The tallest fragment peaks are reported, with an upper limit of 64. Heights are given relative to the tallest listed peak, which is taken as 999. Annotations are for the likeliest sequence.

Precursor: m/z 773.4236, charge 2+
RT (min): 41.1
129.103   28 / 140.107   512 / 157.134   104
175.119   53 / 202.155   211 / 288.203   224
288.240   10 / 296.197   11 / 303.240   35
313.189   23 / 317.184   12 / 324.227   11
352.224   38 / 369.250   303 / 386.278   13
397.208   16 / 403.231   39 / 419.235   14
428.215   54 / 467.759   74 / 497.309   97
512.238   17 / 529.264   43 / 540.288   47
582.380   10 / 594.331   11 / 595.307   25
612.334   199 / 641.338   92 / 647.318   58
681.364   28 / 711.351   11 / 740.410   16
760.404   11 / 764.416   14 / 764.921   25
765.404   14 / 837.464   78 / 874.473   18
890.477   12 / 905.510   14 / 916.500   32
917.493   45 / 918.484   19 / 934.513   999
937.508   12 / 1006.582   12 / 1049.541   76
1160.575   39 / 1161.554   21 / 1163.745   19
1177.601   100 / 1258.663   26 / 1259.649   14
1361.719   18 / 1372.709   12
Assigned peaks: y1 +R 175.119; y2 +L 288.203; y3 +D 403.231; y4 +H 540.288; y5 +T 641.338; y6 +V 740.410; y7 +P 837.464; y7(2+) 419.235; y8 +P 934.513; y8(2+) 467.759; y9 +D 1049.541; y10 +Q 1177.601; y11 +K[+56.0262] 1361.719; y11(2+) 681.364; b2 +K[+56.0262]K[+56.0262] 369.250; b3 +Q 497.309; b4 +D 612.334; b7 +PPV 905.510; y8-H2O 916.500; y8-NH3 917.493; y10-NH3 1160.575; b2-NH3 352.224; b4-H2O 594.331; b4-NH3 595.307; a1 157.134; prec-H2O(2+) 764.416; int K[+56.0262]Q 313.189; int K[+56.0262]QD 428.215; int PPVTHD 647.318; prec-H2O(2+) isotope 764.921
ID: K[+56.0262]K[+56.0262]QDPPVTHDLR
Assignment confidence: 65%
Competing matches: [+56.0262]-KK[+56.0262]QDPPVTHDLR (25%)
The peaks do not settle the modification site.
Observed mass: 1544.833 Da

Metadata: organism=Homo sapiens. The protease used was trypsin. Precursors were fragmented using HCD; instrument: Q Exactive HF.